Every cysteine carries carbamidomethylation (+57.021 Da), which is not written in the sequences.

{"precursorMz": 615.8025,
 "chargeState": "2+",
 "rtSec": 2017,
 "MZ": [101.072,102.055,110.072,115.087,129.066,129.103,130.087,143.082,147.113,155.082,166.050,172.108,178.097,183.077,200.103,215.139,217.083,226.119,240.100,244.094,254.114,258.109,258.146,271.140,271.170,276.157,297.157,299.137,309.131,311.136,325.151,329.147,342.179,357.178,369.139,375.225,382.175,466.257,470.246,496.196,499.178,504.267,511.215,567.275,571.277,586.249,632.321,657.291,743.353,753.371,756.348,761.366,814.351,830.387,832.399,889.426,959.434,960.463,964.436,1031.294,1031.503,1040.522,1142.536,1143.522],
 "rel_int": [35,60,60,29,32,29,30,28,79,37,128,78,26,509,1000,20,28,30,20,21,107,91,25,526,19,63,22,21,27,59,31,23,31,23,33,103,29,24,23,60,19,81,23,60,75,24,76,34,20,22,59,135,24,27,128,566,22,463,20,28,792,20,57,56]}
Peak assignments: 147.11 y1, 276.16 y2, 375.23 y3, 504.27 y4, 632.32 y5, 761.37 y6, 832.40 y7, 889.43 y8, 960.46 y9, 1031.50 y10, 200.10 b2, 271.14 b3, 342.18 b4, 129.10 y1-H2O, 130.09 y1-NH3, 258.15 y2-H2O, 743.35 y6-H2O, 1142.54 y11-NH3, 571.28 y11-H2O++, 183.08 b2-NH3, 254.11 b3-NH3, 325.15 b4-NH3, 382.18 b5-NH3, 172.11 a2, 115.09 int(AA-CO), 129.07 int(AG), 143.08 int(AA), 240.10 int(EQ-H2O), 258.11 int(EQ), 311.14 int(AEQ-H2O), 329.15 int(AEQ), 357.18 int(QEV), 101.07 immonium Q, 102.06 immonium E
Rank 1: AQAAGAEQEVEK
Confidence: very strong
Competing matches: none
Mods: none; Precursor mass error: +1.3 ppm; Matched intensity: 84%; Precursor neutral mass: 1229.590 Da

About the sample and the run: Source species: Homo sapiens. Recorded for this sample: material: cultured cells; method: SILAC triplex (light, medium, heavy), Q Exactive HCD DDA; mixed cell types: embryonic stem cells, embryonic stem cell-derived MSC, bone marrow-derived MSC; extract: cytosolic protein fraction; fraction: 1. Precursors were fragmented using HCD.